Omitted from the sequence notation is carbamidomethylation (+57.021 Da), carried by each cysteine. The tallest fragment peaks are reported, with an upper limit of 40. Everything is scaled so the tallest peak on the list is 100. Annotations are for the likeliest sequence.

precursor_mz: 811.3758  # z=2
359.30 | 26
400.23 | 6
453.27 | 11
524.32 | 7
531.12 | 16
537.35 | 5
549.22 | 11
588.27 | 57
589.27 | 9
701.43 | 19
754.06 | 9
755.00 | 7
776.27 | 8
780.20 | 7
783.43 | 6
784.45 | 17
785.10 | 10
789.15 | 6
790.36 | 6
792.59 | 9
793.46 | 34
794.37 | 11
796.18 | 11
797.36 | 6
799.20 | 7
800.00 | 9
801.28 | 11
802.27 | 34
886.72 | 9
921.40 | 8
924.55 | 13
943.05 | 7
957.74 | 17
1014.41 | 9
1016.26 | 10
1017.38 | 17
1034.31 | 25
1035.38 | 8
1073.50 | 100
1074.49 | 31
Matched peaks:
| m/z | ion |
|---|---|
| 588.27 | y5 |
| 701.43 | y6 +L |
| 1073.50 | y9 +PFQ |
| 537.35 | y9^2+ |
| 754.06 | y13^2+ |
| 549.22 | b5 |
| 793.46 | b7 +PF |
| 921.40 | b8 +Q |
| 1034.31 | b9 +L |
| 400.23 | b4-18 |
| 531.12 | b5-18 |
| 776.27 | b7-17 |
| 1017.38 | b9-17 |
| 802.27 | p-18^2+ |
| 589.27 | y5 M+1 |
| 794.37 | b7 M+1 |
| 1035.38 | b9 M+1 |
| 1074.49 | y9 M+1 |
Likeliest peptide: DTNSMPFQLPGQMR
Confidence in the match: probable
PTMs: none; Monoisotopic mass: 1620.7388 Da; Share of listed intensity explained: 65%; Backbone bonds with an ion: 5 of 13; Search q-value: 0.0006; Measured neutral mass: 1620.737 Da; Order not shown by the fragments: T2-M5, P6-F7, P10-R14

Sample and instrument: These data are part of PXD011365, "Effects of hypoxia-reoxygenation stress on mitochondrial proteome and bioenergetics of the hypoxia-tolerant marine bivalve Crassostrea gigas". Species: Magallana gigas. The study asks how hypoxia-reoxygenation stress changes mitochondrial function and the mitochondrial proteome and phosphoproteome of the hypoxia-tolerant Pacific oyster. Gill mitochondria from oysters exposed to normoxia (control), 24 h hypoxia, or hypoxia followed by 1 h reoxygenation were analysed. Total mitochondrial proteome (n=3 per condition) and phosphoprotein-enriched fractions (n=5 per condition) were measured. Sample details: material: gill mitochondria; extract: phosphoprotein-enriched mitochondrial proteins. The digesting enzyme was trypsin. MS/MS fragmentation: CID. The fragment scans are low resolution (about ±0.5 m/z).